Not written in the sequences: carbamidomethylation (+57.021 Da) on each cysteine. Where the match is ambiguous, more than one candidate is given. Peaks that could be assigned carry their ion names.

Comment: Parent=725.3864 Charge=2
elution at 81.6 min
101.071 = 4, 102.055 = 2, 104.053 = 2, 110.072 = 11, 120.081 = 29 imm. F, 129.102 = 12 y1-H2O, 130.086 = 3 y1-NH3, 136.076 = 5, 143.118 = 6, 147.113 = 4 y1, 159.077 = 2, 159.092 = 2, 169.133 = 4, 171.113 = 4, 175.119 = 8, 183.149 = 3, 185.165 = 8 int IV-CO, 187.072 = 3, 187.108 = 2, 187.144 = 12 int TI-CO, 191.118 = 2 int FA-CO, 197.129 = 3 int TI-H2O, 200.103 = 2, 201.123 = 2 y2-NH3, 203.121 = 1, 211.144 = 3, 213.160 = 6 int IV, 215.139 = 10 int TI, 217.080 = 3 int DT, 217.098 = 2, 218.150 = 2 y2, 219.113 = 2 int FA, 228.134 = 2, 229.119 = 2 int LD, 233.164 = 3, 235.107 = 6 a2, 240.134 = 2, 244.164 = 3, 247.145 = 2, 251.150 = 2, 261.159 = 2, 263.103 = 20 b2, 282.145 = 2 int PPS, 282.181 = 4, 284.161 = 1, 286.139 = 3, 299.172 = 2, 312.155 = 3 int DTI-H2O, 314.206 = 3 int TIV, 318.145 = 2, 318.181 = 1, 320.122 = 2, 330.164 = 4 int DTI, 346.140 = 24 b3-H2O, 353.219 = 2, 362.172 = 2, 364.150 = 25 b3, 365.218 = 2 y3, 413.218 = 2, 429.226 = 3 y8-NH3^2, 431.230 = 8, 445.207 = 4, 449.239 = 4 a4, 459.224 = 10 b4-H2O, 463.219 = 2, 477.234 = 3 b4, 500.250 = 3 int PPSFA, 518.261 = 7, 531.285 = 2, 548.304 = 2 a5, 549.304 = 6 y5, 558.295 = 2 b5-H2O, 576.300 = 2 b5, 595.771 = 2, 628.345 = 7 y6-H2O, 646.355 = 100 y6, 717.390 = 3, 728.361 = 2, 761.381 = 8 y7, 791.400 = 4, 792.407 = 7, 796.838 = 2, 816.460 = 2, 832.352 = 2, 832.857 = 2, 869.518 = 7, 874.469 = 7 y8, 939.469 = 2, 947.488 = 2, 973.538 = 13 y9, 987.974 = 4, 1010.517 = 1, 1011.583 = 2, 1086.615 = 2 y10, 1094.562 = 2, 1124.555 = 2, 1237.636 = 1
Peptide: FDTIVLDPPSFAK
Estimated probability: 99%
Modified residues: none | Theoretical neutral mass: 1448.7551 Da | Mass error: +2.1 ppm | Share of listed intensity explained: 67% | From protein: RlmI-like PUA domain-containing protein (MXAN_5568, Q1D0W6) | Protein positions: 281-293 | Taxon: Myxococcus xanthus

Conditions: The biological source of the sample is Myxococcus xanthus DK 1622. Conditions of this sample: strain: DK1622 derivative. Proteins were proteolysed with trypsin. The instrument was Q Exactive.